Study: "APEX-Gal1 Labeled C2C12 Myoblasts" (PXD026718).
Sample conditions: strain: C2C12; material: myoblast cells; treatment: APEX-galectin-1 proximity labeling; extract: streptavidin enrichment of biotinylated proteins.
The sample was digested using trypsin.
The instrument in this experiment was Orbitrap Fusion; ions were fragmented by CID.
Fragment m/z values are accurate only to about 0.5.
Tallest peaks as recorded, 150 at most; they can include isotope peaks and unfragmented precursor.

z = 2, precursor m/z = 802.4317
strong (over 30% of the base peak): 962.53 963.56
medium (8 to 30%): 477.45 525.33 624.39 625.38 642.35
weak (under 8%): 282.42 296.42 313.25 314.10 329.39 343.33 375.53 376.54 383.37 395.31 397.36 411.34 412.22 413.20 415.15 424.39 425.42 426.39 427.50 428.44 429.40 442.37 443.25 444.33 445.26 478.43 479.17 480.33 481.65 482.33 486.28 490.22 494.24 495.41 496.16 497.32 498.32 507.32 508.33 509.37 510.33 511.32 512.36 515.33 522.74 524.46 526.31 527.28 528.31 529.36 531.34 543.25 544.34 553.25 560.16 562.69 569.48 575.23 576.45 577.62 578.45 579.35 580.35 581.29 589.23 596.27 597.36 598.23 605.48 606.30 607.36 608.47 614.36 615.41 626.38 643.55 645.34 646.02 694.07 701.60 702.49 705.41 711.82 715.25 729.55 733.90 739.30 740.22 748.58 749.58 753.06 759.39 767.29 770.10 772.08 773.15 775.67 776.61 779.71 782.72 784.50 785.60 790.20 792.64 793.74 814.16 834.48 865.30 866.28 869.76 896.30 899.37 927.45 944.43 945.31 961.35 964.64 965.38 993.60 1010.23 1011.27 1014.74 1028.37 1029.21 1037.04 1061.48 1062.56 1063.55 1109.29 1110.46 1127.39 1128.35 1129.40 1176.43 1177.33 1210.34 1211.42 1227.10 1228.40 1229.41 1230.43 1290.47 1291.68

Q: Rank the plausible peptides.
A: VTLNDVPC[+57.0215]EVTK[+229.1629]
Posterior probability: 0.99
Also possible: nothing close

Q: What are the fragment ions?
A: 477.45 (y_2 +TK[+229.1629]); 576.45 (y_3 +V); 962.53 (y_6 +PC[+57.0215]E); 1061.48 (y_7 +V); 702.49 (y_10²⁺ +LND); 543.25 (b_5); 642.35 (b_6 +V); 1127.39 (b_10); 525.33 (b_5-H2O); 624.39 (b_6-H2O); 614.36 (a_6); 478.43 (y_2 M+1); 544.34 (b_5 M+1); 577.62 (y_3 M+1); 963.56 (y_6 M+1); 1062.56 (y_7 M+1); 1128.35 (b_10 M+1)

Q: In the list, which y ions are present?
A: y2, y3, y6, y7 and y10.

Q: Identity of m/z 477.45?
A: m/z 477.45 is due to y_2, that is, the last 2 residues (TK), charge 1+.

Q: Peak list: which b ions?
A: b5, b6 and b10.

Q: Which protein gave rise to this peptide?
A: Plexin-B2 (Plxnb2, B2RXS4), residues 933 to 944; it is shared, with other genes numbering 1.